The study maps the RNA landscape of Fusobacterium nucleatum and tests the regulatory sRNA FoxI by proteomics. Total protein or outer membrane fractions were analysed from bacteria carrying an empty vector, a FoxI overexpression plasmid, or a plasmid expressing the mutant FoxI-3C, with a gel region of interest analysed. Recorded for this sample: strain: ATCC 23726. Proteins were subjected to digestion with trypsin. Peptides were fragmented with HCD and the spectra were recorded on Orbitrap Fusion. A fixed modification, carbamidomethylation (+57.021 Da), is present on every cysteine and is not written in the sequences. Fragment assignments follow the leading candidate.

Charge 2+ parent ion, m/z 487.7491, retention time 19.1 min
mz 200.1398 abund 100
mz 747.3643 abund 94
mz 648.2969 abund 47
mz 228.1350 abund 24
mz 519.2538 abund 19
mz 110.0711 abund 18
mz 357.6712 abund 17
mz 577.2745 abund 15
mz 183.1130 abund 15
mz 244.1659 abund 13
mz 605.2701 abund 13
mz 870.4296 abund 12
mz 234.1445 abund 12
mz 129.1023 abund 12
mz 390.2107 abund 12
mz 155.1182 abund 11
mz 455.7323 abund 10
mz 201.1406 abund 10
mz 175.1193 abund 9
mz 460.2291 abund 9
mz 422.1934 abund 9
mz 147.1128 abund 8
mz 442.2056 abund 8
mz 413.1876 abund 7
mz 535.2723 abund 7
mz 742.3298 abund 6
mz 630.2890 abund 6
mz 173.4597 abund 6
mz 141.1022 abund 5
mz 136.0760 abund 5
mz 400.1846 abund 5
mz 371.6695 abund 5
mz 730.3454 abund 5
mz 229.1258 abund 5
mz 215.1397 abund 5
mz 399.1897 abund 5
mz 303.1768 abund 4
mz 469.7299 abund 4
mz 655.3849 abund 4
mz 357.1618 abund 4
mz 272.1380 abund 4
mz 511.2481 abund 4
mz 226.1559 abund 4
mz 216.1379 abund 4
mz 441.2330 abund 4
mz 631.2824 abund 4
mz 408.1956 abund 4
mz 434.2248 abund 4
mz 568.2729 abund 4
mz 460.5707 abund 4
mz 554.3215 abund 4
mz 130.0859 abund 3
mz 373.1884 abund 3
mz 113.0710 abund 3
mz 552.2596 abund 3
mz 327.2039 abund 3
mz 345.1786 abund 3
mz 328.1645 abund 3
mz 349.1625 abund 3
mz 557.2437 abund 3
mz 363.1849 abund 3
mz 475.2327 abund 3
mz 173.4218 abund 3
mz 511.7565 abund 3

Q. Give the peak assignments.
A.
175.1193	y1+
390.2107	y3+
519.2538	y4+
648.2969	y5+
747.3643	y6+
228.1350	b2+
327.2039	b3+
272.1380	y2-NH3+
373.1884	y3-NH3+
630.2890	y5-H2O+
730.3454	y6-NH3+
200.1398	a2+
201.1406	a2+ M+1

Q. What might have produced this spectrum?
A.
1. NIVEETNR (confidence 99%)

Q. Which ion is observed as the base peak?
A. At m/z 200.1398 the ion is a2+, which denotes the first 2 residues (NI), charge 1+, minus CO.

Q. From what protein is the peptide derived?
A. ABC transporter, substrate-binding protein, family 5 (oppA3, D5RBV3), residues 227 to 234.

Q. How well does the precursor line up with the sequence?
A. The m/z should be 487.7487 in theory, so the error is +0.8 ppm.

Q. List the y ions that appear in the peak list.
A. y1, y3, y4, y5 and y6.